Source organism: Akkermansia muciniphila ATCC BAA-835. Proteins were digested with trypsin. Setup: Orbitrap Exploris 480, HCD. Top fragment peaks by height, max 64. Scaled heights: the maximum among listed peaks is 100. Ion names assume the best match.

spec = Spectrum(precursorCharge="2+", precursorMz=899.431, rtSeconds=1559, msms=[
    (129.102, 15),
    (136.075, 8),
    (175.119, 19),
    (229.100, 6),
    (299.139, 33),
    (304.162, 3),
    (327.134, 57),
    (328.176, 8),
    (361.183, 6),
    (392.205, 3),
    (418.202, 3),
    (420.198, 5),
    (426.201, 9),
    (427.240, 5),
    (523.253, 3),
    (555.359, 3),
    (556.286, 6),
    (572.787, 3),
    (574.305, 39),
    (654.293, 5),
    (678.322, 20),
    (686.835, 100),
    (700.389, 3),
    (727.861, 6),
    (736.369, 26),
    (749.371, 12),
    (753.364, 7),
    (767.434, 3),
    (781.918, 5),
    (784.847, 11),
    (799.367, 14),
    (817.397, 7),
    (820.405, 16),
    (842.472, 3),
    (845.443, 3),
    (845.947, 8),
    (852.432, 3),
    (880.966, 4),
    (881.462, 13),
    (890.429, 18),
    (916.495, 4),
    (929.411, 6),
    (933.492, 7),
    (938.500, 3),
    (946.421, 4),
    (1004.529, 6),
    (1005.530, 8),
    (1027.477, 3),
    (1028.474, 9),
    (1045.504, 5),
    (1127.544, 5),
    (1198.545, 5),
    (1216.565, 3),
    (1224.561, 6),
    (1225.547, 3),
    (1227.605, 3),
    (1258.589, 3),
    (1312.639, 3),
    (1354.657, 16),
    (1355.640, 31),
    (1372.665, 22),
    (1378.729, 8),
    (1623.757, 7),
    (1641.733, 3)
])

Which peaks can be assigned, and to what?
175.119 = y1+; 304.162 = y2+; 361.183 = y3+; 574.305 = y5+; 817.397 = y7+; 1045.504 = y9+; 572.787 = y10++; 1372.665 = y12+; 686.835 = y12++; 736.369 = y13++; 327.134 = b2+; 426.201 = b3+; 523.253 = b4+; 654.293 = b5+; 753.364 = b6+; 852.432 = b7+; 1224.561 = b10+; 1623.757 = b14+; 929.411 = y8-NH3+; 1028.474 = y9-NH3+; 1127.544 = y10-NH3+; 1258.589 = y11-NH3+; 1354.657 = y12-H2O+; 1355.640 = y12-NH3+; 678.322 = y12-NH3++; 727.861 = y13-NH3++; 299.139 = a2+; 890.429 = precursor-H2O++; 229.100 = internal-PM; 427.240 = internal-VPMV; 136.075 = imm Y

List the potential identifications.
1. YYVPMVVEQDGRGER [99%]

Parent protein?
ATP-dependent Clp protease proteolytic subunit (clpP, B2UQZ2), residues 15 to 29.

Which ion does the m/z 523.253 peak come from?
The signal at m/z 523.253 corresponds to b4+, namely the first 4 residues (YYVP), charge 1+.

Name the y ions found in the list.
y1, y2, y3, y5, y7, y9, y10, y12 and y13.